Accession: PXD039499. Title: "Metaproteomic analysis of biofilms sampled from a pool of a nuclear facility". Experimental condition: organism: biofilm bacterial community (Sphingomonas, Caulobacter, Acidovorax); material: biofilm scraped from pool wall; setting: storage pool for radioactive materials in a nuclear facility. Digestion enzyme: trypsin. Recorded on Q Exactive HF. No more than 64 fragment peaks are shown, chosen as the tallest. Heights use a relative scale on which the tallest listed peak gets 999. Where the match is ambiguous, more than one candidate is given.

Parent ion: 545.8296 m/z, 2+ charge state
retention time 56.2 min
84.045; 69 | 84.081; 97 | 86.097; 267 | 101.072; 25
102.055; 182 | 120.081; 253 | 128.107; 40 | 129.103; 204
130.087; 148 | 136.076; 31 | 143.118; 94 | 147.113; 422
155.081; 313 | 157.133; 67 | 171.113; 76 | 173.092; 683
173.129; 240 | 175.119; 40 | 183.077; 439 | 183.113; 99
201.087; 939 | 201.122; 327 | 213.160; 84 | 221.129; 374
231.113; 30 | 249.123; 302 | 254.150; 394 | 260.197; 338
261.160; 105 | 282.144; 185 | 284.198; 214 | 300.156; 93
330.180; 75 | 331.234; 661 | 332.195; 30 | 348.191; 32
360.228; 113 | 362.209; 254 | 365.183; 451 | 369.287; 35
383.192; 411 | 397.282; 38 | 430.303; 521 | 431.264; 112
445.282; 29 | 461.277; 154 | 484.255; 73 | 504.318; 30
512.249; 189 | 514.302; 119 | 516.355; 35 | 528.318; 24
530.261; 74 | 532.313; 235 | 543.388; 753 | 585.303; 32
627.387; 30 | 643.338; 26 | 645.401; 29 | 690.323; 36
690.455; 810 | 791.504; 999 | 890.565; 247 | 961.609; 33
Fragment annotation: y1+ (147.11), y2+ (260.20), y3+ (331.23), y4+ (430.30), y5+ (543.39), y6+ (690.46), y7+ (791.50), y8+ (890.57), y9+ (961.61), b2+ (201.09), b3+ (300.16), y1-H2O+ (129.10), y1-NH3+ (130.09), b2-H2O+ (183.08), b3-H2O+ (282.14), b4-H2O+ (383.19), b5-H2O+ (530.26), a1+ (102.06), a2+ (173.09), AV-CO internal (143.12), AV internal (171.11), VT-CO internal (173.13), VT-H2O internal (183.11), VT internal (201.12), LV internal (213.16), TF-CO internal (221.13), TF-H2O internal (231.11), TF internal (249.12), FL internal (261.16), LVA internal (284.20), VTF-H2O internal (330.18), VTF internal (348.19), FLV internal (360.23), TFL internal (362.21), LVAL internal (397.28), FLVA internal (431.26), VTFL internal (461.28), imm. E-H2O (84.05), imm. K-NH3 (84.08), imm. L/I (86.10), imm. F (120.08)
Leading candidate: EAVTFLVALK
Estimated confidence: 0.99
Competing matches: nothing close
Modifications: none; Chemical formula: C52H87N11O14; Mass error: +1.1 ppm; Share of listed intensity explained: 83%; Cleavages seen: 9 of 9; Stretches of unproven order: none